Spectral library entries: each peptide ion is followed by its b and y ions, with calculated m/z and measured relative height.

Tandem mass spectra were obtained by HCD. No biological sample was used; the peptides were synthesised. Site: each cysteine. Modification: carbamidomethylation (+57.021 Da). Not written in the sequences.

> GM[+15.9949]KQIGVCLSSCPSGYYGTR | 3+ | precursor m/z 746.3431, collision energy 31
175.119 = 7 (y1)
333.188 = 4 (y3)
445.715 = 3 (b8^2)
450.714 = 20 (y8^2)
461.218 = 6 (b4)
496.251 = 8 (y4)
530.729 = 9 (y9^2)
574.302 = 10 (b5)
631.323 = 4 (b6)
659.315 = 5 (y5)
716.336 = 16 (y6)
730.392 = 12 (b7)
803.368 = 19 (y7)
890.422 = 7 (b8)
900.421 = 100 (y8)
1060.452 = 16 (y9)
1147.484 = 17 (y10)
1234.516 = 19 (y11)
1347.600 = 4 (y12)

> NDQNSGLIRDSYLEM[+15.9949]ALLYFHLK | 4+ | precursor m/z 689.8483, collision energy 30
147.113 = 5 (y1)
230.077 = 22 (b2)
260.197 = 11 (y2)
358.136 = 14 (b3)
397.256 = 21 (y3)
410.739 = 5 (y6^2)
467.281 = 3 (y7^2)
502.800 = 3 (y8^2)
544.324 = 31 (y4)
576.318 = 10 (y9^2)
682.315 = 10 (b12^2)
707.388 = 83 (y5)
733.394 = 4 (y18^3)
738.857 = 10 (b13^2)
800.419 = 4 (y20^3)
803.379 = 12 (b14^2)
820.472 = 100 (y6)
876.896 = 13 (b15^2)
933.556 = 39 (y7)
1004.593 = 31 (y8)
1151.628 = 12 (y9)
1363.624 = 4 (b12)

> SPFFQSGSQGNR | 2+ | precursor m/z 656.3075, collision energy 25
175.119 = 4 (y1)
185.092 = 28 (b2)
289.162 = 2 (y2)
332.160 = 51 (b3)
346.183 = 12 (y3)
417.197 = 6 (y8^2)
474.242 = 8 (y4)
479.229 = 29 (b4)
490.731 = 8 (y9^2)
561.274 = 11 (y5)
564.265 = 30 (y10^2)
607.287 = 28 (b5)
612.791 = 47 (y11^2)
618.295 = 37 (y6)
694.320 = 9 (b6)
705.327 = 100 (y7)
751.341 = 2 (b7)
833.386 = 88 (y8)
966.432 = 4 (b9)
980.454 = 77 (y9)
1127.523 = 41 (y10)
1137.496 = 2 (b11)

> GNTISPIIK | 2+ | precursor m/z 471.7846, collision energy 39
147.113 = 60 (y1)
172.072 = 67 (b2)
235.670 = 16 (y4^2)
260.197 = 89 (y2)
273.119 = 25 (b3)
373.281 = 11 (y3)
470.334 = 78 (y4)
557.366 = 100 (y5)
670.450 = 24 (y6)
771.497 = 15 (y7)

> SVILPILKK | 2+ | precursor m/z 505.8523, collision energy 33
147.113 = 4 (y1)
187.108 = 49 (b2)
275.208 = 13 (y2)
299.718 = 14 (y5^2)
300.192 = 36 (b3)
356.260 = 2 (y6^2)
388.292 = 14 (y3)
412.802 = 3 (y7^2)
413.276 = 1 (b4)
462.336 = 1 (y8^2)
501.376 = 3 (y4)
510.329 = 1 (b5)
598.429 = 100 (y5)
623.413 = 1 (b6)
711.513 = 41 (y6)
824.597 = 59 (y7)
923.665 = 1 (y8)

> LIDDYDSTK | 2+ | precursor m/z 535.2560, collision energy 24
147.113 = 1 (y1)
227.175 = 22 (b2)
248.160 = 1 (y2)
335.193 = 2 (y3)
342.202 = 3 (b3)
422.172 = 1 (y7^2)
450.219 = 1 (y4)
457.229 = 1 (b4)
478.714 = 2 (y8^2)
613.283 = 4 (y5)
728.310 = 7 (y6)
843.337 = 100 (y7)
956.421 = 12 (y8)

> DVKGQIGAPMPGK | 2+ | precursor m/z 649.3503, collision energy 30
147.113 = 10 (y1)
204.134 = 9 (y2)
215.103 = 4 (b2)
301.187 = 100 (y3)
343.198 = 1 (b3)
400.219 = 7 (b4)
432.228 = 2 (y4)
528.278 = 8 (b5)
529.280 = 29 (y5)
542.303 = 52 (y11^2)
591.837 = 15 (y12^2)
600.317 = 5 (y6)
641.362 = 15 (b6)
657.339 = 36 (y7)
769.420 = 10 (b8)
770.423 = 19 (y8)
898.482 = 6 (y9)
955.503 = 49 (y10)
997.514 = 23 (b10)
1083.598 = 7 (y11)

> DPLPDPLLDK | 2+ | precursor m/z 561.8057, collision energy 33
147.113 = 3 (y1)
213.087 = 59 (b2)
262.140 = 6 (y2)
293.184 = 1 (y5^2)
326.171 = 30 (b3)
350.697 = 1 (y6^2)
375.224 = 8 (y3)
399.224 = 16 (y7^2)
423.224 = 10 (b4)
455.766 = 4 (y8^2)
488.308 = 2 (y4)
504.292 = 1 (y9^2)
538.251 = 2 (b5)
585.361 = 71 (y5)
635.304 = 1 (b6)
700.388 = 6 (y6)
748.388 = 1 (b7)
797.440 = 100 (y7)
861.472 = 1 (b8)
910.524 = 9 (y8)
1007.577 = 1 (y9)